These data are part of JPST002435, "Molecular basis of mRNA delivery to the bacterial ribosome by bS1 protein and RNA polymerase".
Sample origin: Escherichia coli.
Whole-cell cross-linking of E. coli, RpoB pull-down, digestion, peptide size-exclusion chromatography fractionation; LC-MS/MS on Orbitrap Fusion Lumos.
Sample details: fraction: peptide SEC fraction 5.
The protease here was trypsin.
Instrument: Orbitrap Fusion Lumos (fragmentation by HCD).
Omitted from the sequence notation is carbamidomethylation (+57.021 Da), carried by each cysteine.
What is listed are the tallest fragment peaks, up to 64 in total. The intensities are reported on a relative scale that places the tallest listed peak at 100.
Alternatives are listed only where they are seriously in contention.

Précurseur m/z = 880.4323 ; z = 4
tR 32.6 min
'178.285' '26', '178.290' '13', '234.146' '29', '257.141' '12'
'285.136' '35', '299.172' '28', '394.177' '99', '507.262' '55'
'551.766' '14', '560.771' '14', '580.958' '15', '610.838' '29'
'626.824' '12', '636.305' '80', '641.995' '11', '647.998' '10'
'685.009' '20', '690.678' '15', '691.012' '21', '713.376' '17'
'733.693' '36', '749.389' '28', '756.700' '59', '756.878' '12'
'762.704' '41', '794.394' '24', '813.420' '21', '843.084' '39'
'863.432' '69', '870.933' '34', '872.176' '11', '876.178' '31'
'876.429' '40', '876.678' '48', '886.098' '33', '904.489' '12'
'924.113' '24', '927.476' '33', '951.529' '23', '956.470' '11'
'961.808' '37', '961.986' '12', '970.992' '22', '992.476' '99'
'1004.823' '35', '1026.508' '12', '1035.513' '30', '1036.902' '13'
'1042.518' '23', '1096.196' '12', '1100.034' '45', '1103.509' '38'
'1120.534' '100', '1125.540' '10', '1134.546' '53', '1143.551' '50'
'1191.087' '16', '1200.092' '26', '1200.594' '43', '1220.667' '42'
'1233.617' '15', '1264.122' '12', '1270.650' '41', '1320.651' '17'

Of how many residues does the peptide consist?
Its length is 31 residues.

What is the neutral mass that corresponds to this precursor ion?
3517.700 Da = 4 × (m/z − 1.00728).

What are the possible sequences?
HFAATGKPLFSSHMIDLSEESLQENIEICSK, confident

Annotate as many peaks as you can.
1120.534 [y9] | 394.177 [y3] | 992.476 [y8] | 636.305 [y5] | 863.432 [y7] | 507.262 [y4] | 1134.546 [b21-H2O(2+)] | 1143.551 [b21(2+)] | 876.678 [precursor-NH3(4+) 2nd isotope] | 1100.034 [b20(2+)] | 1200.594 [b22(2+) isotope] | 762.704 [b21(3+)] | 876.429 [precursor-NH3(4+) isotope] | 843.084 [b23(3+)] | 1103.509 [y9-NH3] | 961.808 [b26(3+)] | 733.693 [b20(3+)] | 1004.823 [b27(3+)] | 285.136 [b2] | 870.933 [b16(2+)] | 927.476 [b17(2+)] | 886.098 [b24(3+)] | 876.178 [precursor-NH3(4+)] | 1035.513 [b19(2+)] | 234.146 [y2] | 749.389 [y6] | 1200.092 [b22(2+)] | 924.113 [b25(3+)] | 1042.518 [b28(3+)] | 970.992 [b18(2+)] | 691.012 [b19(3+) isotope] | 813.420 [b15(2+)] | 1320.651 [y11] | 713.376 [b7] | 1191.087 [b22-H2O(2+)] | 1233.617 [y10] | 690.678 [b19(3+)] | 580.958 [b16(3+)] | 560.771 [y9(2+)] | 551.766 [y9-H2O(2+)] | 257.141 [a2] | 961.986 [b18-H2O(2+)] | 1264.122 [b23(2+)] | 1026.508 [b19-H2O(2+)] | 756.878 [b14(2+)]

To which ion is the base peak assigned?
The peak at m/z 1120.534 is the ion y9, which here means the last 9 residues (QENIEICSK), charge 1+.